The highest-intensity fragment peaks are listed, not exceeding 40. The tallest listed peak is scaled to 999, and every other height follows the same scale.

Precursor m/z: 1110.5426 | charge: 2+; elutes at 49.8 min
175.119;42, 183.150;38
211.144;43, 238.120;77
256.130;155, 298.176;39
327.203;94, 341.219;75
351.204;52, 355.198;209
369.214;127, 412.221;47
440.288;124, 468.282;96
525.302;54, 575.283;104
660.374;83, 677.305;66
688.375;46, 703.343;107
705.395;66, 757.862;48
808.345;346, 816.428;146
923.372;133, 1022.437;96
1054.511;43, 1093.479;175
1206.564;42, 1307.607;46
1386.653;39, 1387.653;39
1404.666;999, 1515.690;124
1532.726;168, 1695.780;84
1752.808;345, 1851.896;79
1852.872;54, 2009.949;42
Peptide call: IPSAVGYQPTLAVDMGGMQER, near certain
Monoisotopic mass: 2219.0715 Da | Precursor error: -0.4 ppm | Intensity explained: 91% | Bond coverage: 15 of 20 | Organism: Gibberella zeae | Measured neutral mass: 2219.071 Da
Fragment matches:
175.119;42 = y1, 183.150;38 = a2
211.144;43 = b2, 238.120;77 = internal PSA-18
256.130;155 = internal PSA, 298.176;39 = b3
327.203;94 = ?, 341.219;75 = a4
351.204;52 = b4-18, 355.198;209 = internal PSAV
369.214;127 = b4, 412.221;47 = internal PSAVG
440.288;124 = a5, 468.282;96 = b5
525.302;54 = b6, 575.283;104 = internal PSAVGY
660.374;83 = a7, 677.305;66 = y6
688.375;46 = b7, 703.343;107 = ?
705.395;66 = ?, 757.862;48 = y14-18^2
808.345;346 = y7, 816.428;146 = b8
923.372;133 = y8, 1022.437;96 = y9
1054.511;43 = ?, 1093.479;175 = y10
1206.564;42 = y11, 1307.607;46 = y12
1386.653;39 = y13-18, 1387.653;39 = y13-18 13C
1404.666;999 = y13, 1515.690;124 = y14-17
1532.726;168 = y14, 1695.780;84 = y15
1752.808;345 = y16, 1851.896;79 = ?
1852.872;54 = ?, 2009.949;42 = y19

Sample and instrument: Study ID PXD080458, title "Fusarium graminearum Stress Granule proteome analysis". The biological material was derived from Fusarium graminearum. Recorded for this sample: extract: stress granule-enriched fraction. The proteins underwent trypsin digestion. MS/MS acquired on Q Exactive.